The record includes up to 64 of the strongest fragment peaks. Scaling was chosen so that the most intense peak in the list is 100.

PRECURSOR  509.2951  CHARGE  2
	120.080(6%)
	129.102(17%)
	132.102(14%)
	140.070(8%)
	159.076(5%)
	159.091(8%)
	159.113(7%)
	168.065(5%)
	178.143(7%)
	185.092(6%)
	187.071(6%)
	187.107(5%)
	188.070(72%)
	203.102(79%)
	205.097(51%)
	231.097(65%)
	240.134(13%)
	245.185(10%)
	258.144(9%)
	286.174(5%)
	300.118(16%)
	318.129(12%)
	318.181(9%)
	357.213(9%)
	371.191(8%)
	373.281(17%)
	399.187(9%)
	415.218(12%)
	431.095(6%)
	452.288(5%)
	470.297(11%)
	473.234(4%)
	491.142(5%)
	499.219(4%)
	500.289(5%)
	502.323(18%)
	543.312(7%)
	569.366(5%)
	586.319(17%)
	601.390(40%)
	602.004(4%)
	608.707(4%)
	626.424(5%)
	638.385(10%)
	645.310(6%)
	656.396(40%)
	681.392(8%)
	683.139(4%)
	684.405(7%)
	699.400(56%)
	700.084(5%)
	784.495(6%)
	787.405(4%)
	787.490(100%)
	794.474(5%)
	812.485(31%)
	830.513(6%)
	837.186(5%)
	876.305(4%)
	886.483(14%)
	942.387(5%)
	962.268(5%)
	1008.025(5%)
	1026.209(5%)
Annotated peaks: 132.102 y(1)+ +L, 245.185 y(2)+ +L, 373.281 y(3)+ +K, 502.323 y(4)+ +E, 601.390 y(5)+ +V, 787.490 y(7)+ +SV, 231.097 b(2)+ +TE, 318.129 b(3)+ +S, 645.310 b(6)+ +VVE, 886.483 b(8)+ +KL, 300.118 b(3)-H2O+, 399.187 b(4)-H2O+, 203.102 a(2)+, 500.289 precursor-H2O++, 159.113 internal-SV-CO, 187.107 internal-SV, 240.134 internal-EK-H2O, 258.144 internal-EK, 286.174 internal-SVV, 357.213 internal-VEK, 415.218 internal-ESVV, 470.297 internal-VEKL
Top candidate: TESVVEKLL
P(correct): 99%
Molecular formula: C45H80N10O16
Share of listed intensity explained: 50%
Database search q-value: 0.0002
From protein: Plexin-C1 (PLXNC1, O60486)
Species: Homo sapiens
Neutral mass: 1016.576 Da
Order not fixed by the main ion series: T1-E2

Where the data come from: The origin of the sample is Homo sapiens. Sample conditions: strain: C8166; material: T cell line cells; treatment: HIV-1 IIIB infection; extract: HLA class I-bound peptides (W6/32 immunoprecipitation). Undigested sample; no protease applied. Instrument: Orbitrap Fusion Lumos.